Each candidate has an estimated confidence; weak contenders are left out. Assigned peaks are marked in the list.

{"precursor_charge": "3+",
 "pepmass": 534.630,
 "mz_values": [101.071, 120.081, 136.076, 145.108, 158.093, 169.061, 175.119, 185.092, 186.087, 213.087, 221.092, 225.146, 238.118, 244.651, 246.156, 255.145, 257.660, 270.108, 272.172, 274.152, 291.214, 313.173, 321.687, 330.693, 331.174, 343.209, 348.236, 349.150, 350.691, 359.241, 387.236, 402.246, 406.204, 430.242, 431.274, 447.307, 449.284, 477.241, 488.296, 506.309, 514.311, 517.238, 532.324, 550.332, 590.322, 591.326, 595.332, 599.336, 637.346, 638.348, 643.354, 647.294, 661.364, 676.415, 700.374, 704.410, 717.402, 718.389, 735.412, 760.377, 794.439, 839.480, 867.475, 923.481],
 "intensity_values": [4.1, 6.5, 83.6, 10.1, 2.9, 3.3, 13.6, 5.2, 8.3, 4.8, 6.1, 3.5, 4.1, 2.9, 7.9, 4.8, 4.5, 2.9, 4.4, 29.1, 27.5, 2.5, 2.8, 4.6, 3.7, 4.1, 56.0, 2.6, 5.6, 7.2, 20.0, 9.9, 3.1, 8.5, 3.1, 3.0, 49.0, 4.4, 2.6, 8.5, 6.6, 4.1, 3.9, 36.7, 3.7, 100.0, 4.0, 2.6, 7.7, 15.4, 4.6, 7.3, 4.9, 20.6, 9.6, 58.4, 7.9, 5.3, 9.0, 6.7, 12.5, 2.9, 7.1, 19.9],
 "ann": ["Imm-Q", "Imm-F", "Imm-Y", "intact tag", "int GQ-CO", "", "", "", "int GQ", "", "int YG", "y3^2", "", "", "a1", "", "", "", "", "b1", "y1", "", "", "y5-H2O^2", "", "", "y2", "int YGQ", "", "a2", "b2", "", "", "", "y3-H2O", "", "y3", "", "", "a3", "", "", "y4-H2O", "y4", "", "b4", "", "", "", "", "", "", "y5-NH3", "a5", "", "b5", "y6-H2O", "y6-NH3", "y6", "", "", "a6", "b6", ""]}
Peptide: [+144.1021]-EIFGLYGQTTGK[+144.1021], very high, 99%
Mods: an iTRAQ 4-plex tag on the N-terminus and an iTRAQ 4-plex tag on K12 | Calculated monoisotopic mass: 1600.8704 Da | Share of listed intensity explained: 74% | Protein match: small monomeric GTPase (Sar1a, Q99JZ4) | Position in protein: 149-160 | Precursor neutral mass: 1600.868 Da | Residues whose order the peaks leave open: F3-G4, G7-Q8

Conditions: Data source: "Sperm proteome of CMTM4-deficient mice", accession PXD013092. In terms of species, the sample is from Mus musculus. Conditions of this sample: material: sperm; itraq mix: Cmtm4 knockout and wild type. The enzyme used for digestion was trypsin. What were the spectra measured on? Q Exactive.